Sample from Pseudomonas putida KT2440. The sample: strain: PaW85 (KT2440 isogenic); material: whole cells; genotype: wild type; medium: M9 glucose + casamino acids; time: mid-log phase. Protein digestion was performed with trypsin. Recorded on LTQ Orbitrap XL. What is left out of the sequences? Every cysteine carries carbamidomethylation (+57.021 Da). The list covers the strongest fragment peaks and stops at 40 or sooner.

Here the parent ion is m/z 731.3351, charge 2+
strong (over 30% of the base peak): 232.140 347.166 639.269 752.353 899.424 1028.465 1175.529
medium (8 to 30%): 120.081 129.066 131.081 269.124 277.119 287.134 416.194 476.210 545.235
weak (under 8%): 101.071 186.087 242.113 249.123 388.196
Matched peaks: 101.071 is a2, 120.081 is F immonium, 129.066 is b2, 186.087 is b3, 232.140 is y2, 249.123 is int(TF), 269.124 is b4-H2O, 277.119 is int(FE), 287.134 is b4, 347.166 is y3, 416.194 is b5-H2O, 476.210 is y4, 545.235 is b6-H2O, 639.269 is y5, 752.353 is y6, 899.424 is y7, 1028.465 is y8, 1175.529 is y9
Rank 1: GAGTFEFLYEDGR
Estimated confidence: 0.99
Elemental formula: C66H92N16O22
Theoretical neutral mass: 1460.6572 Da
Mass error: -1.1 ppm
Bond coverage: 10 of 12
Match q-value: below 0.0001
Measured neutral mass: 1460.656 Da